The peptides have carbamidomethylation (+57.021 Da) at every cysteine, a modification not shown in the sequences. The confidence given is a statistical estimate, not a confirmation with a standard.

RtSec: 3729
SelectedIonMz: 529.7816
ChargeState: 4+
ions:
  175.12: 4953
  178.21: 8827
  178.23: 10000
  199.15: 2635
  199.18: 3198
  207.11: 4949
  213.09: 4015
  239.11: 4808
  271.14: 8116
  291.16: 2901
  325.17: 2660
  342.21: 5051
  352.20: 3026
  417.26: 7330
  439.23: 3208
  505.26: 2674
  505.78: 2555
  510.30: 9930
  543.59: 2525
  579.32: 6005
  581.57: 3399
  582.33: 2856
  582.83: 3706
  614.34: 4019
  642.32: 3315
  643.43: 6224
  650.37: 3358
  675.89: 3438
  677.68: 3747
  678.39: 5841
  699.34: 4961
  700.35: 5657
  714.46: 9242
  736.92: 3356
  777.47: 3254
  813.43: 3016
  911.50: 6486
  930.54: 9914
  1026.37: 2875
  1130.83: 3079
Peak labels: 510.30: b4, 930.54: y7, 714.46: y5, 417.26: y2, 643.43: y4, 342.21: b2, 175.12: y1, 582.83: y9^2
Ranking:
  VK[+114.0429]PAPDETSFSEALLK[+114.0429]R | 90%
Elemental formula: C92H150N26O31 | Calculated mass: 2115.0960 Da | Error: +0.6 ppm | Cleavages seen: 8 of 16 | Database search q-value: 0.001 | Neutral mass: 2115.097 Da | Stretches of unproven order: V1-K2, P3-A4, P5-T8, S9-F10, S11-E12

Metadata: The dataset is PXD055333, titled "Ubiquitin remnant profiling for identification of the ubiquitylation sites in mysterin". Material from Homo sapiens was analysed. Sample details: strain: HEK293T; material: cells; extract: K-ε-GG ubiquitin remnant peptide enrichment. Digestion of the proteins employed trypsin. The instrument was Orbitrap Fusion Lumos, and the fragmentation method was HCD.